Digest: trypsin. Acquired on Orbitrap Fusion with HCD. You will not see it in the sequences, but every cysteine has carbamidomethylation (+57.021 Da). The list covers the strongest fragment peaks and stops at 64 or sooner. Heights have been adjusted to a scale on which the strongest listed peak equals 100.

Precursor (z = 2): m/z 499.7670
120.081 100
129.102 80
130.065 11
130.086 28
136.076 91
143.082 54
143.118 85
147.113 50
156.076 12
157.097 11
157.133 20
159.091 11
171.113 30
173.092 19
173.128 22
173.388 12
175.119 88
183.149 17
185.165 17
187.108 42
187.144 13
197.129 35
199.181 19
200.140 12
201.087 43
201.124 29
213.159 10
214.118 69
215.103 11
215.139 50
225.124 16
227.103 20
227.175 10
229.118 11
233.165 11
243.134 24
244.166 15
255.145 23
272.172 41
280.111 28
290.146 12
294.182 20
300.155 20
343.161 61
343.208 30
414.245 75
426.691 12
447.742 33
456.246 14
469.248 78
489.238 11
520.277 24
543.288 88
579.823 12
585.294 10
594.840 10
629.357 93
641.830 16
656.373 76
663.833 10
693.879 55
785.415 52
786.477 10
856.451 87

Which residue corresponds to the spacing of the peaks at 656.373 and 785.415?
That is a gap of 129.042, so it matches glutamate (E) (residue mass 129.043).

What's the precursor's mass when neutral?
Neutral mass = 2 × (m/z − 1.00728) = 997.519 Da.

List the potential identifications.
[Carbamyl]-VAELEAAPR
Confidence: 0.90

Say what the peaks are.
143.082 -> b1, 175.119 -> y1, 214.118 -> b2, 255.145 -> y2-NH3, 272.172 -> y2, 343.161 -> b3, 343.208 -> y3, 414.245 -> y4, 456.246 -> b4, 543.288 -> y5, 656.373 -> y6, 785.415 -> y7, 856.451 -> y8

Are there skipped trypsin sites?
Zero.

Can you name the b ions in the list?
b1, b2, b3 and b4.